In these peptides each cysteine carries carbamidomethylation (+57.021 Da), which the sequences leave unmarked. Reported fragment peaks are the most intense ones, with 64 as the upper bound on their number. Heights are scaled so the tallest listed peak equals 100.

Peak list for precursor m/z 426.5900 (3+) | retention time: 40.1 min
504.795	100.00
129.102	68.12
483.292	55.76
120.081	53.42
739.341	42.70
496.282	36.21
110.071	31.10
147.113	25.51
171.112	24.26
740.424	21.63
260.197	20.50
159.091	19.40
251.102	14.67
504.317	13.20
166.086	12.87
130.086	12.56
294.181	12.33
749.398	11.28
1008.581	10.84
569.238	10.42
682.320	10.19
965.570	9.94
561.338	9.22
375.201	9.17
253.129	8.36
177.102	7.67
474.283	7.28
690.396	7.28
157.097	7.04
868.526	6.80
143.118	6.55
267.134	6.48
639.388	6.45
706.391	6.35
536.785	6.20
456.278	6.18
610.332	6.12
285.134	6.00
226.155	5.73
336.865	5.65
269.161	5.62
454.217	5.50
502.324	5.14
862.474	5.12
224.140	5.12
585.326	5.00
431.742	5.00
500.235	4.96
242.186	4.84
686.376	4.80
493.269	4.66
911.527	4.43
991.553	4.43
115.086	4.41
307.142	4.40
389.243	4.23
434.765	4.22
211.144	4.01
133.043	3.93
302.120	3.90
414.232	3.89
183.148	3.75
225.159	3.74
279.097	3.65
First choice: LGVPK(carb)THLELK (0.70) / (carb)-LGVPKTHLELK (0.15)
The site of the modification is ambiguous.
Protein: Allograft inflammatory factor 1 (AIF1, P55008)
Position in protein: 77-87
Precursor neutral mass: 1276.748 Da
Fragment annotation for the leading candidate: 147.113 y1, 260.197 y2, 389.243 y3, 502.324 y4, 740.424 y6, 911.527 y7, 1008.581 y8, 504.795 y8^2, 336.865 y8^3, 171.112 b2, 639.388 b6, 129.102 y1-H2O, 130.086 y1-NH3, 991.553 y8-NH3, 496.282 y8-NH3^2, 143.118 a2, 242.186 a3, 749.398 internal-PK(carb)THLE, 110.071 imm. H

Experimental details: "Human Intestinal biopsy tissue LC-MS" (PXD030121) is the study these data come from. The sample was taken from Homo sapiens. Recorded for this sample: material: colon biopsy tissue; clinical group: severe ulcerative colitis; treatment: none (no infliximab history). The protease used was trypsin. Note that the data were acquired on Orbitrap Exploris 480 with HCD fragmentation.